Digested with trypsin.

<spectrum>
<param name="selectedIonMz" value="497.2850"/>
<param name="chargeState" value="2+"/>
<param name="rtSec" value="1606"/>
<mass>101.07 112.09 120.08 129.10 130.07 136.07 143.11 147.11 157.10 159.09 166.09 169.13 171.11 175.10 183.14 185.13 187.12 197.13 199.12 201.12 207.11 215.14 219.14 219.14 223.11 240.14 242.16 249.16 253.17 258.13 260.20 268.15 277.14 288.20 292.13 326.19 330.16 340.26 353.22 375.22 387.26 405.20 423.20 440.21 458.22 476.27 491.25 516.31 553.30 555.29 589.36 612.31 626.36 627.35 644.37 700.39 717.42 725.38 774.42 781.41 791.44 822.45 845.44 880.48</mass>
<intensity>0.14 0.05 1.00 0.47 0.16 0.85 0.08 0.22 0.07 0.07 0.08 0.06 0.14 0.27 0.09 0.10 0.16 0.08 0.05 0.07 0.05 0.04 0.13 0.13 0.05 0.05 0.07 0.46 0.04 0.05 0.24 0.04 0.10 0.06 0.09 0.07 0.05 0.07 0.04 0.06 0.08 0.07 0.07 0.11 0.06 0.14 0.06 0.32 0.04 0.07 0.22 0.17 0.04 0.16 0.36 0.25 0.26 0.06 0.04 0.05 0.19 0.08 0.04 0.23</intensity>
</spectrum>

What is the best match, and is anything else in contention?
LYQLTDIK
Chance of being right: 99%
Runners-up: n/a

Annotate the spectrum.
- y1 +K, 147.11
- y2 +I, 260.20
- y3 +D, 375.22
- y4 +T, 476.27
- y5 +L, 589.36
- y6 +Q, 717.42
- y7 +Y, 880.48
- y6-17, 700.39
- a2, 249.16
- internal-LTD, 330.16
- imm(Y), 136.07

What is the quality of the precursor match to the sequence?
With a calculated m/z of 497.2844, the error comes to +1.2 ppm.

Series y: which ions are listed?
y1, y2, y3, y4, y5, y6 and y7.

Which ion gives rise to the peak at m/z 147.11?
m/z 147.11: y1, the last residue (K), charge 1+.

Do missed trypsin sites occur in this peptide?
Missed cleavages: none.